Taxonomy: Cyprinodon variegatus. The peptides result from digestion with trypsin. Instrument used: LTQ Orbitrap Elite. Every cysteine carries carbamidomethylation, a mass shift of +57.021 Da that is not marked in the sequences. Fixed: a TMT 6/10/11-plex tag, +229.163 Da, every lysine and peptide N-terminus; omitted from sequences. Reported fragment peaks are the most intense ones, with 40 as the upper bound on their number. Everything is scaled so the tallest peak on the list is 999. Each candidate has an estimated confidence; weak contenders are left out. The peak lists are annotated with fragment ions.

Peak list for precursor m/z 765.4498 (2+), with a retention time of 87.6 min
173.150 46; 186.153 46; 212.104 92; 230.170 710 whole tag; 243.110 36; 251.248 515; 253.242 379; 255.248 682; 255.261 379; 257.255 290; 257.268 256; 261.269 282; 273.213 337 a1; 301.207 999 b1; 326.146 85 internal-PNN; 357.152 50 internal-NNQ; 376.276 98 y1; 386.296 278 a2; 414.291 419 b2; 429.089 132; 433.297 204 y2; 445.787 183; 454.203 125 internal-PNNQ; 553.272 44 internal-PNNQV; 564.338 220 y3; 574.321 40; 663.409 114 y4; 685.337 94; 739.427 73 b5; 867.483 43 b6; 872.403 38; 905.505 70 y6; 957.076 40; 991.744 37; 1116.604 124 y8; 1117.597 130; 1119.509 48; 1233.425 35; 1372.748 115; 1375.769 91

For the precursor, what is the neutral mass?
1528.885 Da. Working: subtract the proton mass 1.00728 from the m/z, then multiply by 2.

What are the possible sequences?
AIPNNQVMGK
Est. probability: 99%
Competing matches: none

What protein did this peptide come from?
Endothelial differentiation-related factor 1 (A0A3Q2D9X5), residues 117 to 126 (shared; other genes: 1).

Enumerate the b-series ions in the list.
b1, b2, b5 and b6.